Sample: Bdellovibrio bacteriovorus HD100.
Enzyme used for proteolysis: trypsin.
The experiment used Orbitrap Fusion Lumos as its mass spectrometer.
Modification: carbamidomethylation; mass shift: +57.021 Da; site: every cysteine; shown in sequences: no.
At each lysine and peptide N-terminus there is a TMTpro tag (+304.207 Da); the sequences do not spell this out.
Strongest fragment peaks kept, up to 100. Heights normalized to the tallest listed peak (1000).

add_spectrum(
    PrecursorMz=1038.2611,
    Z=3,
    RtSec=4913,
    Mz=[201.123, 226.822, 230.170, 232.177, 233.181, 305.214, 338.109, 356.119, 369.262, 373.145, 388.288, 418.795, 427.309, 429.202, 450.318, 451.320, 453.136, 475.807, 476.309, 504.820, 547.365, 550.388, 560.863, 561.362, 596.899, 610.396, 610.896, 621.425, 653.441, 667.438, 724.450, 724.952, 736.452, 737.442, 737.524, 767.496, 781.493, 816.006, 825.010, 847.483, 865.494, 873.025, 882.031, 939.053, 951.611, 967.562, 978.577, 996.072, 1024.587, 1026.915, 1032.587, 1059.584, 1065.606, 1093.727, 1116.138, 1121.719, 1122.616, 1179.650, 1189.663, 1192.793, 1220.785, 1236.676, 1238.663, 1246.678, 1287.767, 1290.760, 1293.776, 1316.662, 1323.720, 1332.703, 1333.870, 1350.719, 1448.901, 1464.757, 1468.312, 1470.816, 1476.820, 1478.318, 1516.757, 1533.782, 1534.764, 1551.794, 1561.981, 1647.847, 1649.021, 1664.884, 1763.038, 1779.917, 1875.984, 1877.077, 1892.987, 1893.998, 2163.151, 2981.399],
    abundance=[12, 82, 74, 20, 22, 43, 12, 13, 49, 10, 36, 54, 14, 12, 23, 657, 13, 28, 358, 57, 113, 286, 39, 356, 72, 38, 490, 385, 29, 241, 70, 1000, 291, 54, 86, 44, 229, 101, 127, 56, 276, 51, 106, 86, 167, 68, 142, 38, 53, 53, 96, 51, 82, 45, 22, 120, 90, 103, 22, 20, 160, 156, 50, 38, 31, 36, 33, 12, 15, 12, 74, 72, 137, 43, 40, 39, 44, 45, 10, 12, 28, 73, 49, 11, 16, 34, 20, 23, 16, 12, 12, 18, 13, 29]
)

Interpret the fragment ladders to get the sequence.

The precursor appears at m/z 1038.2611 with charge 3+; its neutral mass is 3111.761 Da.

Start at 19.018 (water plus a proton) and follow the y series from the C-terminus:
y1 451.320: +432.302 = K(+304.21)
y2 550.388: +99.068 = V
y3 621.425: +71.037 = A
y4 736.452: +115.027 = D
y5 865.494: +129.042 = E
y6 978.577: +113.083 = L/I
y7 1065.606: +87.029 = S
y? 1179.650: +114.044 = maybe N, or G + G
y? 1236.676: +57.026 = G
y? 1350.719: +114.043 = N
y? 1464.757: +114.038 = N
y? 1551.794: +87.037 = S
y? 1664.884: +113.090 = L/I
y? 1779.917: +115.033 = D
y? 1892.987: +113.070 = L/I
Delta mass, final y ion to intact peptide (MH+): 1219.78 = residues left unassigned

b-ion ladder, read starting at the N-terminus, from a single proton (1.007):
b? 951.611: +950.604 = residues left unassigned
b? 1121.719: +170.108 = a gap (could be A + V, or G + L/I, in either order)
b? 1220.785: +99.066 = V
b? 1333.870: +113.085 = L/I
b? 1448.901: +115.031 = D
b? 1561.981: +113.080 = L/I
b? 1649.021: +87.040 = S

Together the steps give [gap 950.604][gap 170.108]VLDLSNNG[gap 114.044]SLEDAVK, with each open stretch written as its mass. L is written for L/I.

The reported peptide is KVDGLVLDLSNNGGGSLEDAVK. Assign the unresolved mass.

(+304.21)-K(+304.21)VD accounts for the 950.604 gap (calc. 950.605).
GL accounts for the 170.108 gap (calc. 170.106).
GG accounts for the 114.044 gap (calc. 114.043).
Calculated mass 3111.760 Da; observed 3111.761 Da.

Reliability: 99%
Ion assignments:
201.123,internal LS
305.214,cleaved tag
369.262,b1++
373.145,internal SNNG
418.795,b2++
451.320,y1+
476.309,b3++
504.820,b4++
550.388,y2+
561.362,b5++
610.896,b6++
621.425,y3+
667.438,b7++
724.952,b8++
736.452,y4+
781.493,b9++
816.006,b10-H2O++
825.010,b10++
847.483,y5-H2O+
865.494,y5+
873.025,b11-H2O++
882.031,b11++
939.053,b12++
951.611,b3+
967.562,b13++
978.577,y6+
996.072,b14++
1024.587,b15++
1032.587,precursor-NH3+++
1059.584,b16-NH3++
1065.606,y7+
1093.727,a5+
1116.138,b17-NH3++
1121.719,b5+
1179.650,y9+
1192.793,a6+
1220.785,b6+
1236.676,y10+
1246.678,b19++
1332.703,y11-H2O+
1333.870,b7+
1350.719,y11+
1448.901,b8+
1464.757,y12+
1533.782,y13-H2O+
1534.764,y13-NH3+
1551.794,y13+
1561.981,b9+
1647.847,y14-NH3+
1649.021,b10+
1664.884,y14+
1779.917,y15+
1892.987,y16+
1893.998,y16+ isotope